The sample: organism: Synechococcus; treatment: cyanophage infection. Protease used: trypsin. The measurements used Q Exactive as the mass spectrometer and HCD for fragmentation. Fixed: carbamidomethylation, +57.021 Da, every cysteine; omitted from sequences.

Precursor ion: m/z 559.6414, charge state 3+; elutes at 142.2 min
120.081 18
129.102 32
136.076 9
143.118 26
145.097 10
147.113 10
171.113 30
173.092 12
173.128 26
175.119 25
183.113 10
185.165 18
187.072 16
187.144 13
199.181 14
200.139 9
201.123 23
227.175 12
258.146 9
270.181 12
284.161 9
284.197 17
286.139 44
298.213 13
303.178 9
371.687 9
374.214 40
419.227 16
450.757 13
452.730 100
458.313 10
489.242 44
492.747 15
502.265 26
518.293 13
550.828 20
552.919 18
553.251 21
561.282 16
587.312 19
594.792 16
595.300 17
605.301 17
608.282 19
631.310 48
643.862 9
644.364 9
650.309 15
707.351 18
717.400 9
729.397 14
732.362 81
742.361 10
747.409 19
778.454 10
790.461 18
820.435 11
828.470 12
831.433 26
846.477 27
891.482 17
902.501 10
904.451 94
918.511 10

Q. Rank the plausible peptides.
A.
* MKSVVTTVVTAADAAGR (prob. 99%)

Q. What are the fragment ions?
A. 732.362 -> y8+ | 631.310 -> y7+ | 489.242 -> y5+ | 374.214 -> y4+ | 846.477 -> b8+ | 831.433 -> y9+ | 175.119 -> y1+ | 747.409 -> b7+ | 729.397 -> b7-H2O+ | 828.470 -> b8-H2O+ | 303.178 -> y3+

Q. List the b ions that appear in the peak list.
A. b7 and b8.

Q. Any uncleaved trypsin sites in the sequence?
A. Cleavage did not occur after K2; the total is 1.

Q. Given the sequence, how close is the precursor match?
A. From the calculated m/z, 559.6382, an error of +5.8 ppm follows.